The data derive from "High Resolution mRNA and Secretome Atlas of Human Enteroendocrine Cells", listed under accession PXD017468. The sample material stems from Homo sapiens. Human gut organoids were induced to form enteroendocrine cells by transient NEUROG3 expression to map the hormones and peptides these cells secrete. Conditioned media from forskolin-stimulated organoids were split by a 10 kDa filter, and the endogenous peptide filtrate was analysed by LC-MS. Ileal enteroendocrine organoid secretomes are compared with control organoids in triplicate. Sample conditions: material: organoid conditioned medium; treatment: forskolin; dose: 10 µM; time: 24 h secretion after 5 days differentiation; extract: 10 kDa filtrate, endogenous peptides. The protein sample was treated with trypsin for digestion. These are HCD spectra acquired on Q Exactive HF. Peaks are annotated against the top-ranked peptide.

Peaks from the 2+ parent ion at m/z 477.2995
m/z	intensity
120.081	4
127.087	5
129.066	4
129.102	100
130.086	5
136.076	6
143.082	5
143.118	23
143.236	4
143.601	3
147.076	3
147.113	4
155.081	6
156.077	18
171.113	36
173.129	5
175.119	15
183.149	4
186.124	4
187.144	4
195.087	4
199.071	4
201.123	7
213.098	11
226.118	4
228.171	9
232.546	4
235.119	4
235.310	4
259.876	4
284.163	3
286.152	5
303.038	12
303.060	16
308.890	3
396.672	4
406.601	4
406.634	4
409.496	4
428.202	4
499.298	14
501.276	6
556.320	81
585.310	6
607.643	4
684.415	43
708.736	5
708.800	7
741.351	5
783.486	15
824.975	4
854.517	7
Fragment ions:
175.119	y1 +R
499.298	y4 +PVQ
556.320	y5 +G
684.415	y6 +K
783.486	y7 +V
854.517	y8 +A
171.113	b2 +VA
286.152	y2-NH3
143.118	a2
127.087	int GP-CO
155.081	int GP
186.124	int KG
228.171	int VK
Top hit: VAVKGPVQR, 0.99
Chemical formula: C42H76N14O11; Error: +2.8 ppm; Explained intensity: 46%; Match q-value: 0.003; Protein: C-C motif chemokine 24 (CCL24, O00175); Cleavage: one end was not made by the enzyme; Residues the ladder does not order: P6-Q8